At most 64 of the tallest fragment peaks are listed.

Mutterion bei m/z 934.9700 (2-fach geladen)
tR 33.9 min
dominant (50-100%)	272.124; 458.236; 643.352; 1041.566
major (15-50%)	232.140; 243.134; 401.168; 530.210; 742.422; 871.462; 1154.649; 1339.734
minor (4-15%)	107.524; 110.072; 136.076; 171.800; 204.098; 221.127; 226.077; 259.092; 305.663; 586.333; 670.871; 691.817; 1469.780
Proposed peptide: [Carbamyl]-DLEEGQLGLEVGKPEGR, high
PTMs: carbamylation on the N-terminus; Calculated mass: 1867.9276 Da; Share of listed intensity explained: 85%; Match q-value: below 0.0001; Order not fixed by the main ion series: D1-L2, G5-Q6, G8-L9, P14-E15, G16-R17
Peaks accounted for:
232.140: y2
458.236: y4
586.333: y5
643.352: y6
742.422: y7
871.462: y8
1041.566: y10
1154.649: y11
1339.734: y13
272.124: b2
401.168: b3
530.210: b4
243.134: LE internal
259.092: EE internal

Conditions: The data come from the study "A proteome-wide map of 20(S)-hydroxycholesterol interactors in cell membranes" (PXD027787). In terms of species, the sample is from Mus musculus. Conditions of this sample: strain: NIH3T3; material: cell lysate; extract: biotinylated 20(S)-hydroxycholesterol probe pulldown. Cleaved with trypsin. How were the ions fragmented? By HCD.